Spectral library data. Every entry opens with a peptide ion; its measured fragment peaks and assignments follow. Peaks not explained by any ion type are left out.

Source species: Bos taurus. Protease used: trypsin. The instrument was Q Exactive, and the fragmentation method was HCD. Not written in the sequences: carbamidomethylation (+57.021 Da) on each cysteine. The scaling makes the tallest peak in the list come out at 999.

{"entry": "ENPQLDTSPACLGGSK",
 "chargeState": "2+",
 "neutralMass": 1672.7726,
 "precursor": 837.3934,
 "moz": [147.11,198.12,216.10,226.08,226.12,244.09,323.13,339.20,340.16,348.19,451.19,452.18,454.23,461.27,564.27,582.29,621.30,692.33,707.34,715.85,789.39,828.39,828.87,876.43,977.47,1092.50,1205.59,1430.70],
 "i": [118,97,63,120,819,110,70,200,79,176,202,127,189,54,64,59,78,56,142,999,452,81,130,296,316,612,505,97],
 "label": ["y(1)","PQ-28 internal","a(2)","b(2)-18","PQ internal","b(2)","b(3)-18","PQL internal","NPQ internal","y(4)","b(4)-18","b(4)-17","PQLD internal","y(5)","b(5)-18","b(5)","y(6)","y(7)","y(14)-17^2+","y(14)^2+","y(8)","parent-18^2+","parent-17^2+","y(9)","y(10)","y(11)","y(12)","y(14)"]}
Confidence in the match: 99%

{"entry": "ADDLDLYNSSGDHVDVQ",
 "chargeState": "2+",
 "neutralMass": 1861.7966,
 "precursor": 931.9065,
 "moz": [147.08,229.12,246.15,302.10,344.14,387.19,415.18,459.18,512.20,530.21,643.30,769.35,850.37,943.41,1057.46,1202.51,1220.52,1333.60,1448.63,1617.67],
 "i": [401,233,140,999,325,176,277,176,261,538,301,222,164,428,659,284,833,294,313,204],
 "label": ["y(1)","y(2)-17","y(2)","b(3)","y(3)-17","a(4)","b(4)","DDLD internal","b(5)-18","b(5)","b(6)","y(7)","b(16)-17^2+","y(9)","y(10)","y(11)-18","y(11)","y(12)","y(13)","b(15)"]}
Confidence in the match: 99%

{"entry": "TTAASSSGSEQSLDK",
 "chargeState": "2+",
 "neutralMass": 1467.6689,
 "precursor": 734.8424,
 "moz": [173.09,175.11,185.09,203.10,256.13,262.14,274.14,327.16,345.18,432.20,806.40,863.41,950.45,1037.47,1106.50,1124.51,1195.56,1266.57],
 "i": [152,250,387,213,668,174,403,123,155,121,151,525,599,746,111,999,499,341],
 "label": ["TA internal","a(2)","b(2)-18","b(2)","b(3)-18","y(2)","b(3)","b(4)-18","b(4)","b(5)","y(7)","y(8)","y(9)","y(10)","y(11)-18","y(11)","y(12)","y(13)"]}
Confidence in the match: 99%